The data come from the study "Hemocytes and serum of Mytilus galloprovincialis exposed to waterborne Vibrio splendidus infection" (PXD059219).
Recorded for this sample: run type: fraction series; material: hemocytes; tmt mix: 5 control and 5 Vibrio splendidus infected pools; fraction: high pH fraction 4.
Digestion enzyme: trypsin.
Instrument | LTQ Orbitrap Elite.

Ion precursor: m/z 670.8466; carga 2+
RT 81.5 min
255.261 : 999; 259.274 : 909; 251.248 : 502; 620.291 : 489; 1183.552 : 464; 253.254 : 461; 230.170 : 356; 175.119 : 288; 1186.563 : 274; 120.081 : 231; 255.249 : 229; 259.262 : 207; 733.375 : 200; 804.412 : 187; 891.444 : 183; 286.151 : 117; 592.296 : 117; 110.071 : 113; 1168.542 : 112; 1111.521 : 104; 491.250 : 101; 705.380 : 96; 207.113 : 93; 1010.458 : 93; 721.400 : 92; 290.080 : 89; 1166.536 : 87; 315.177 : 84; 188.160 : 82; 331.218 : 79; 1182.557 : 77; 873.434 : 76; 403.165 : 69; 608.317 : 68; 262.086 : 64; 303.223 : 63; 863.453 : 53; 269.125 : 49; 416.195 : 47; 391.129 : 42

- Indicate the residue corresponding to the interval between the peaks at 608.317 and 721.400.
  The step is 113.083; leucine or isoleucine (L/I) has residue mass 113.084 and matches it.

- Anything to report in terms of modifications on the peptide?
  Yes, this peptide carries a TMT 6/10/11-plex tag on the N-terminus and carbamidomethylation on C2.

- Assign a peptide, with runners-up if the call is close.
  #1 (tmt)-TC(cam)EIASFQR (confidence 99%)

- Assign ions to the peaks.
  b3 (620.29); whole tag (230.17); y1 (175.12); imm F (120.08); b4 (733.38); b5 (804.41); b6 (891.44); y2-NH3 (286.15); a3 (592.30); b2 (491.25); a4 (705.38); y6 (721.40); b1 (331.22); b6-H2O (873.43); int(C(cam)EI) (403.17); y5 (608.32); a1 (303.22); a6 (863.45)

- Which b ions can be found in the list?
  b1, b2, b3, b4, b5 and b6.